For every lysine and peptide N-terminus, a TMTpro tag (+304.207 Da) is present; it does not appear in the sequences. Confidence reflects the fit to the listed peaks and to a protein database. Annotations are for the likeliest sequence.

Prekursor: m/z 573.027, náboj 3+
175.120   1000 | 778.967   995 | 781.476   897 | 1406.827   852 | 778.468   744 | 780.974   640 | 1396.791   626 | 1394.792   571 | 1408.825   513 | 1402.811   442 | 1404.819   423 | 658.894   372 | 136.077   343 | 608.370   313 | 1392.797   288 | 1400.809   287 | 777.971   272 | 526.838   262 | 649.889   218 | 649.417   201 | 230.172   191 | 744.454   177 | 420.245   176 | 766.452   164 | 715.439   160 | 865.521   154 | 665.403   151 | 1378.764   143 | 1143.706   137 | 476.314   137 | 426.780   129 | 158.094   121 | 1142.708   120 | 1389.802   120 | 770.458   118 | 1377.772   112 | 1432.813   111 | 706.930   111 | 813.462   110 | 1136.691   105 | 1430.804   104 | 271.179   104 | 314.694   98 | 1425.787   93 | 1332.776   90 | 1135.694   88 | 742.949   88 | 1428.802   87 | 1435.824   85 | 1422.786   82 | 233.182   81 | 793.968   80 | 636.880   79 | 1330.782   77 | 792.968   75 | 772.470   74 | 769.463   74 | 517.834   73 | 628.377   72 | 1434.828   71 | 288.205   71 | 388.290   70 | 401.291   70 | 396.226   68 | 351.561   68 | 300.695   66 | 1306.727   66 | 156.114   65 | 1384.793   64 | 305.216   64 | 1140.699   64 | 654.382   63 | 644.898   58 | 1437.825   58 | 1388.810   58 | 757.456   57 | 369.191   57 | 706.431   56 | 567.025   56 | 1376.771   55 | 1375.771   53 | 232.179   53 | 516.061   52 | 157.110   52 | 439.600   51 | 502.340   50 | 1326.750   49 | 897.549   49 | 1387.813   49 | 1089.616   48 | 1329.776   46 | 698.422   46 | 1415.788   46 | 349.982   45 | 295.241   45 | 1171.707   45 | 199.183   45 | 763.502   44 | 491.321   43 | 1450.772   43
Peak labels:
* 175.120 = y1 +R
* 288.205 = y2 +L
* 401.291 = y3 +L
* 502.340 = y4 +T
* 665.403 = y5 +Y
* 766.452 = y6 +T
* 865.521 = y7 +V
* 649.417 = y8^2 +K
* 420.245 = b1 +D
* 426.780 = b2^2 +K
* 476.314 = b3^2 +V
* 526.838 = b4^2 +T
* 608.370 = b5^2 +Y
* 658.894 = b6^2 +T
* 715.439 = b7^2 +L
* 157.110 = y1-H2O
* 158.094 = y1-NH3
* 271.179 = y2-NH3
* 517.834 = b4-H2O^2
* 649.889 = b6-H2O^2
* 706.431 = b7-H2O^2
* 706.930 = b7-NH3^2
* 567.025 = prec-H2O^3
* 136.077 = imm. Y
* 305.216 = whole tag
First choice: DKVTYTLLR
Estimated probability: 99%
Alternatives: -
Mods: only the fixed ones | Calculated mass: 1716.0431 Da | Matched intensity: 27% | Bonds covered: 8 of 8 | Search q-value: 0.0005 | Protein match: Electrogenic sodium bicarbonate cotransporter 1 (Slc4a4, O88343) | Residues: 202-210 | Precursor neutral mass: 1716.059 Da

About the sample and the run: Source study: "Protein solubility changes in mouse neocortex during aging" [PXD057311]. Species sampled: Mus musculus. The study examines how protein solubility changes in mouse neocortex during aging, profiling the insoluble proteome (insolubilome) as a readout of proteostasis. Neocortex tissue fractions from mice of different ages were labelled with 18-plex TMT, pooled and fractionated, so every run contains all conditions. The sample: run type: fraction series; material: neocortex; fraction: basic pH fraction 20. The enzyme used for digestion was trypsin. Instrument: Orbitrap Exploris 480 (fragmentation by HCD).